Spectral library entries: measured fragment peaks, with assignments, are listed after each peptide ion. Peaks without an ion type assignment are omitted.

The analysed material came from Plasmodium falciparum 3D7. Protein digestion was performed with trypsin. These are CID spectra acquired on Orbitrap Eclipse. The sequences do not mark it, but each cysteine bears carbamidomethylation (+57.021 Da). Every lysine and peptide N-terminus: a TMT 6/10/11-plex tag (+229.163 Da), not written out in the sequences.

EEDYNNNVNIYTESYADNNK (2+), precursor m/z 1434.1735
488.256 <0.06>[b2] 603.283 <0.63>[b3] 604.362 <0.56>[y3] 719.389 <0.12>[y4] 766.348 <0.11>[b4]
790.428 <0.15>[y5] 880.390 <0.13>[b5] 953.491 <0.15>[y6] 994.433 <0.20>[b6] 1023.504 <0.07>[y7-NH3]
1040.524 <0.47>[y7] 1080.482 <0.07>[a7] 1091.450 <0.06>[b7-NH3] 1108.478 <0.34>[b7] 1151.549 <0.05>[y8-H2O]
1152.556 <0.07>[y8-H2O iso1] 1169.566 <0.16>[y8] 1179.549 <0.06>[a8] 1207.547 <0.52>[b8] 1253.590 <0.07>[y9-NH3]
1270.616 <0.41>[y9] 1304.564 <0.11>[b9-NH3] 1305.575 <0.12>[b9-NH3 iso1] 1321.590 <0.44>[b9] 1322.591 <0.51>[b9 iso1]
1415.673 <0.07>[y10-H2O] 1416.665 <0.30>[b10-H2O] 1417.653 <1.00>[b10-NH3] 1546.767 <0.14>[y11] 1547.767 <0.18>[y11 iso1]
1597.739 <0.19>[b11] 1643.790 <0.12>[y12-NH3] 1660.807 <0.37>[y12] 1661.810 <0.64>[y12 iso1] 1698.785 <0.06>[b12]
1759.869 <0.08>[y13] 1760.878 <0.17>[y13 iso1] 1810.803 <0.11>[b13-NH3] 1827.832 <0.14>[b13] 1828.834 <0.27>[b13 iso1]
1914.878 <0.06>[b14] 1987.977 <0.07>[y15] 1988.969 <0.15>[y15 iso1]
ID confidence: secure

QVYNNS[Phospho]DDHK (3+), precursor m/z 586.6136
230.170 <0.72>[whole tag] 257.171 <0.44>[y2++] 314.685 <0.41>[y3++] 358.229 <0.17>[b1] 372.198 <0.15>[y4++]
376.276 <1.00>[y1] 406.709 <0.27>[y5-H3PO4++] 457.298 <0.25>[b2] 463.731 <0.10>[y6-H3PO4++] 513.335 <0.27>[y2]
620.362 <0.23>[b3] 642.795 <0.13>[b9-H3PO4++] 734.405 <0.18>[b4] 743.386 <0.11>[y4] 812.410 <0.10>[y5-H3PO4]
848.447 <0.20>[b5] 849.450 <0.21>[b5 iso1] 1032.496 <0.14>[b7-H3PO4]
ID confidence: secure

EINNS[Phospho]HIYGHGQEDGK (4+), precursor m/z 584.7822
376.276 <0.19>[y1] 394.211 <0.09>[y5-H2O++] 423.214 <0.17>[y6-NH3++] 431.727 <0.16>[y6++] 433.297 <0.91>[y2]
453.735 <0.41>[b6-H3PO4++] 490.583 <0.12>[y11+++] 502.725 <0.11>[b6++] 510.277 <0.16>[b7-H3PO4++] 548.324 <1.00>[y3]
553.921 <0.21>[b12+++] 601.294 <0.08>[y9-H2O++] 610.299 <0.46>[y9++] 620.320 <0.12>[b9-H3PO4++] 635.277 <0.31>[b14+++]
657.836 <0.09>[y10-H2O++] 658.333 <0.12>[y10-NH3++] 659.356 <0.13>[y4-H2O] 666.841 <0.42>[y10++] 677.367 <0.77>[y4]
688.849 <0.57>[b10-H3PO4++] 700.382 <0.21>[b4] 717.359 <0.21>[b11-H3PO4++] 717.861 <0.24>[b11-H3PO4++ iso1] 737.837 <0.26>[b10++]
766.346 <0.08>[b11++] 769.405 <0.15>[b5-H3PO4] 781.389 <0.08>[b12-H3PO4++]
ID confidence: secure

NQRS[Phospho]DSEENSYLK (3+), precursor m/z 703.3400
230.170 <0.22>[whole tag] 314.690 <0.17>[b3++] 376.276 <0.85>[y1] 406.715 <0.70>[b5-H3PO4++] 455.703 <0.46>[b5++]
489.361 <1.00>[y2] 514.752 <0.31>[b7-H3PO4++] 515.254 <0.39>[b7-H3PO4++ iso1] 563.743 <0.16>[b7++] 579.273 <0.23>[b8-H3PO4++]
628.264 <0.26>[b8++] 628.763 <0.34>[b8++ iso1] 636.296 <0.15>[b9-H3PO4++] 652.425 <0.56>[y3] 685.285 <0.20>[b9++]
719.795 <0.16>[b10-H2O++] 720.297 <0.24>[b10-H2O++ iso1] 739.457 <0.34>[y4] 853.498 <0.41>[y5] 982.541 <0.25>[y6]
1198.620 <0.17>[y8]
ID confidence: secure